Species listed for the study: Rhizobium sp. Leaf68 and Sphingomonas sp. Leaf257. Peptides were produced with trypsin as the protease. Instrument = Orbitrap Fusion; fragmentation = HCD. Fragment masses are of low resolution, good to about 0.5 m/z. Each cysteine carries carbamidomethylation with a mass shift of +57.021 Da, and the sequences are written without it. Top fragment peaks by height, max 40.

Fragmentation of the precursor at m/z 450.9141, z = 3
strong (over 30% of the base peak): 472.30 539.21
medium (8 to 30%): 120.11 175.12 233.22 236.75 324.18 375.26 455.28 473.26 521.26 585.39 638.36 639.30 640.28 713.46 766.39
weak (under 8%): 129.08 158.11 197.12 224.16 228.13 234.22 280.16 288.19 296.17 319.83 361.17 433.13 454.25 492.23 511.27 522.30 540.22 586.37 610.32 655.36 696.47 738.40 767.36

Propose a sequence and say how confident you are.
#1 HWGSAVQIPSLR	99%

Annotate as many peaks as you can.
158.11 → y1-NH3
175.12 → y1
236.75 → y4^2+
288.19 → y2
296.17 → a2
319.83 → b6^2+
324.18 → b2
375.26 → y3
454.25 → y4-H2O
455.28 → y4-NH3
472.30 → y4
473.26 → y4 M+1
511.27 → a5
521.26 → b5-H2O
522.30 → b5-H2O M+1
539.21 → b5
540.22 → b5 M+1
585.39 → y5
586.37 → y5 M+1
638.36 → b6
696.47 → y6-NH3
713.46 → y6
766.39 → b7
767.36 → b7 M+1

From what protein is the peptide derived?
4-alpha-glucanotransferase (malQ, A0ABU5LKT6, Sphingomonas sanguinis), residues 122 to 133 (not unique: other genes encoding it, 3).

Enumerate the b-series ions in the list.
b2, b5, b6 and b7.